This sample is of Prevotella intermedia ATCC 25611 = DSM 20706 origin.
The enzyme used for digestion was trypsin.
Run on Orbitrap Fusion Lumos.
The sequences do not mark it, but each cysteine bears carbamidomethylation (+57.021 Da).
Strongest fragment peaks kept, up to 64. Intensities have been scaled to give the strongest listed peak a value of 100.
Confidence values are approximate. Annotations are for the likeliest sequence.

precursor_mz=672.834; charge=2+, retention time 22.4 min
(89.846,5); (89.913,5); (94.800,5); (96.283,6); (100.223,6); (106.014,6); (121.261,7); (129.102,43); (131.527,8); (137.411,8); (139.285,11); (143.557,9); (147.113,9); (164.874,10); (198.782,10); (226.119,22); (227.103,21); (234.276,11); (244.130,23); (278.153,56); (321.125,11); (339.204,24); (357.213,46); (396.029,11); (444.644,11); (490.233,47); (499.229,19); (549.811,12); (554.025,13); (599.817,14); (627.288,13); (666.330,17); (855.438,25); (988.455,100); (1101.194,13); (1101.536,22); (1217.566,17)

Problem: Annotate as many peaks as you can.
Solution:
129.102: y1-18
147.113: y1
226.119: b2-18
227.103: b2-17
244.130: b2
278.153: y2
339.204: b3-18
357.213: b3
490.233: y4
499.229: internal PTYH
627.288: y5
855.438: b7
988.455: y8
1101.536: y9

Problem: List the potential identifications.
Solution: KDLPTYHPDMK, near certain

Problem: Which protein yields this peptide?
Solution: Dipeptidyl carboxypeptidase (CLI71_11380, A0A2A6EBQ1), residues 419 to 429 (not unique: other genes encoding it, 2).

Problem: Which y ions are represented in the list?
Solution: y1, y2, y4, y5, y8 and y9.